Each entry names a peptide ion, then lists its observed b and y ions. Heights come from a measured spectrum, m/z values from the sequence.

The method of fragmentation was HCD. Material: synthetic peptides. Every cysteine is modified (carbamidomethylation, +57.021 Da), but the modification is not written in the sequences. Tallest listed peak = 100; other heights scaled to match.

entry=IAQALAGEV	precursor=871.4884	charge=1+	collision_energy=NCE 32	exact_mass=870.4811
m/e	Height	Ion
185.128	28	b2
304.150	4	y3
313.187	82	b3
375.187	4	y4
384.224	100	b4
488.271	8	y5
497.308	23	b5
559.309	4	y6
568.345	10	b6
625.367	5	b7
754.409	9	b8

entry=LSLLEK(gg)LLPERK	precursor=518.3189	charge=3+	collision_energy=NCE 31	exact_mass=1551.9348
m/e	Height	Ion
147.113	2	y1
201.123	26	b2
265.158	12	y4^2
303.214	6	y2
314.207	10	b3
321.700	2	y5^2
427.292	3	b4
432.257	3	y3
456.282	1	b7^2
499.311	9	y7^2
529.309	100	y4
556.334	2	b5
563.833	19	y8^2
620.375	49	y9^2
642.393	23	y5
676.917	67	y10^2
720.433	95	y11^2
755.477	15	y6
798.472	8	b6
911.556	16	b7
997.615	5	y7

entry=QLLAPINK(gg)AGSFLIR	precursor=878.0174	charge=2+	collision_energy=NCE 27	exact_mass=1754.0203
m/e	Height	Ion
175.119	6	y1
242.150	23	b2
288.203	3	y2
355.234	30	b3
401.287	3	y3
426.271	17	b4
523.324	1	b5
548.355	1	y4
560.317	2	y9^2
560.827	1	b10^2
635.388	3	y5
636.408	2	b6
665.385	75	y11^2
692.409	15	y6
700.904	28	y12^2
757.446	12	y13^2
763.446	15	y7
813.988	2	y14^2
992.589	2	b8
1005.584	9	y8
1063.626	2	b9
1119.627	19	y9
1120.647	8	b10
1232.711	4	y10
1329.764	100	y11
1400.801	26	y12
1513.885	9	y13

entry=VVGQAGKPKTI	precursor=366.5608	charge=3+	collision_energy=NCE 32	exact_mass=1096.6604
m/e	Height	Ion
132.102	18	y1
199.144	16	b2
233.150	31	y2
322.211	2	y6^2
357.729	8	y7^2
361.245	9	y3
421.758	4	y8^2
450.269	20	y9^2
458.297	100	y4
499.803	3	y10^2
586.392	12	y5
643.414	44	y6
714.451	88	y7
899.531	19	y9

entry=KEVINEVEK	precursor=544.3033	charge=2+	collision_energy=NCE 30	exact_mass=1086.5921
m/e	Height	Ion
147.113	28	y1
258.145	30	b2
276.155	22	y2
357.213	11	b3
375.224	16	y3
470.297	8	b4
504.266	8	y4
584.340	3	b5
618.309	31	y5
713.383	19	b6
731.393	47	y6
812.451	16	b7
830.462	100	y7
941.494	27	b8
959.504	99	y8

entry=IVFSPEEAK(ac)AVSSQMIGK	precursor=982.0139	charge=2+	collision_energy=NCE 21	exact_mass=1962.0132
m/e	Height	Ion
147.113	8	y1
204.134	49	y2
213.160	34	b2
317.218	24	y3
360.228	10	b3
447.260	28	b4
448.259	25	y4
663.349	14	y6
750.381	81	y7
758.887	100	y14^2
802.398	38	b7
849.450	21	y8
875.938	71	y16^2
920.487	40	y9
1090.593	22	y10
1114.578	11	b10
1161.630	15	y11
1213.646	23	b11
1516.768	62	y14

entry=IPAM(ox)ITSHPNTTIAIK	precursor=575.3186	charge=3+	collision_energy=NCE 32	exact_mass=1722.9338
m/e	Height	Ion
147.113	61	y1
211.144	19	b2
260.197	23	y2
282.181	6	b3
331.234	19	y3
429.258	97	y8^2
444.318	6	y4
497.788	6	y9^2
541.304	6	y10^2
591.828	26	y11^2
640.819	26	b12^2
646.413	13	y6
648.370	45	y12^2
697.361	13	b13^2
721.887	52	y13^2
732.879	19	b14^2
757.406	100	y14^2
760.456	19	y7
805.932	64	y15^2
857.509	84	y8
867.439	13	b8
994.568	13	y9
1081.600	6	y10
1182.648	10	y11
1280.630	6	b12
1295.732	3	y12

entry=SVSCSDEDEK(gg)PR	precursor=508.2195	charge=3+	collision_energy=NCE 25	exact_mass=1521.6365
m/e	Height	Ion
187.108	21	b2
272.172	19	y2
274.140	2	b3
379.693	1	y5^2
514.310	8	y3
545.244	7	y8^2
625.259	11	y9^2
626.243	1	b10^2
636.229	1	b6
643.352	6	y4
668.775	100	y10^2
718.310	1	y11^2
758.379	8	y5
887.422	4	y6
1002.449	5	y7
1089.481	16	y8